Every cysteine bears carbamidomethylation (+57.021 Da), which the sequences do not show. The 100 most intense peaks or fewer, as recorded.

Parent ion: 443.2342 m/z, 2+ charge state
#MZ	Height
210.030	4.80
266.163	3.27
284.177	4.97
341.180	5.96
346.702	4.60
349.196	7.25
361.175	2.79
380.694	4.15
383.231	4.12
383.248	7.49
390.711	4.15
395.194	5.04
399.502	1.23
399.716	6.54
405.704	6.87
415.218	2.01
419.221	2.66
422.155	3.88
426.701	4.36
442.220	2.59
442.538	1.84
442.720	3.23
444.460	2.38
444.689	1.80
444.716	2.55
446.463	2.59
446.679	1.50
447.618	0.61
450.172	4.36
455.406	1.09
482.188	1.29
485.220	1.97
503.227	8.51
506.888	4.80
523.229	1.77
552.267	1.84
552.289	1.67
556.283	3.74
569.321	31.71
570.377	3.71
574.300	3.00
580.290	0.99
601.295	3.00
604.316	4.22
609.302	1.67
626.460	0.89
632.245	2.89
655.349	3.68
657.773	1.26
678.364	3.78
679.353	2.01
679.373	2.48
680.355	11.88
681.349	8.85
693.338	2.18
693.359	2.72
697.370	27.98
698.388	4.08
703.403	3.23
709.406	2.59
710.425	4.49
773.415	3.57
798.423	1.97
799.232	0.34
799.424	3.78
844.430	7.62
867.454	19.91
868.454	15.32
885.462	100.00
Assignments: y(2) +HK (284.177); y(3) +V (383.248); y(4) +W (569.321); y(5) +Q (697.370); y(5)++ (349.196); y(6) +T (798.423); y(6)++ (399.716); b(4) (503.227); y(2)-H2O (266.163); y(4)-NH3 (552.289); y(5)-NH3 (680.355); y(6)-H2O++ (390.711); b(4)-H2O (485.220); b(6)-H2O++ (361.175); precursor (885.462)
Best hit: STQWVHK
Probability: 0.98
Mods: none
Error: +3.8 ppm
Explained intensity: 53%
Bond coverage: 5 of 6
Order taken from the database: H6-K7

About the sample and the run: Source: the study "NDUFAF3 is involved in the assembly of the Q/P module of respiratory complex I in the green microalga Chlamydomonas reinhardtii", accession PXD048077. The sample is from Chlamydomonas reinhardtii. Recorded for this sample: material: purified mitochondria; extract: immunoprecipitation eluate. The digestion used trypsin. The peptides were measured on Q Exactive.